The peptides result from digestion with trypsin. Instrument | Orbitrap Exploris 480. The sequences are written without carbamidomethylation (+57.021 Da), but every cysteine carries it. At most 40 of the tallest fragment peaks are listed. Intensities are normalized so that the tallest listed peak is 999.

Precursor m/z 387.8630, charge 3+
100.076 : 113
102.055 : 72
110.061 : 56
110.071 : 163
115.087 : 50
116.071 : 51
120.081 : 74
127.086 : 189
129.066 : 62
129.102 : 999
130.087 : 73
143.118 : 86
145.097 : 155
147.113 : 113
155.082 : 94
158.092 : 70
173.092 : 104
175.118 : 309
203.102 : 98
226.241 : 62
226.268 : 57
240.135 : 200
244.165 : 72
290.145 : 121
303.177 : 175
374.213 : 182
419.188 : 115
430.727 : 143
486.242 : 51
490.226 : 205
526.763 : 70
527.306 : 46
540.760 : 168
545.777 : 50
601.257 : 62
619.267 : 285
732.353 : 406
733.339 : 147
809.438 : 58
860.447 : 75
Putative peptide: ATEKLEAEDR, 99%
Modified residues: none
Intensity explained: 41%
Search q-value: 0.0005
Precursor neutral mass: 1160.567 Da
Interpreted peaks: 175.118 [y1], 290.145 [y2], 419.188 [y3], 490.226 [y4], 619.267 [y5], 732.353 [y6], 860.447 [y7], 430.727 [y7 2+], 545.777 [y9 2+], 173.092 [b2], 158.092 [y1-NH3], 601.257 [y5-H2O], 486.242 [y8-H2O 2+], 155.082 [b2-H2O], 145.097 [a2], 102.055 [imm E]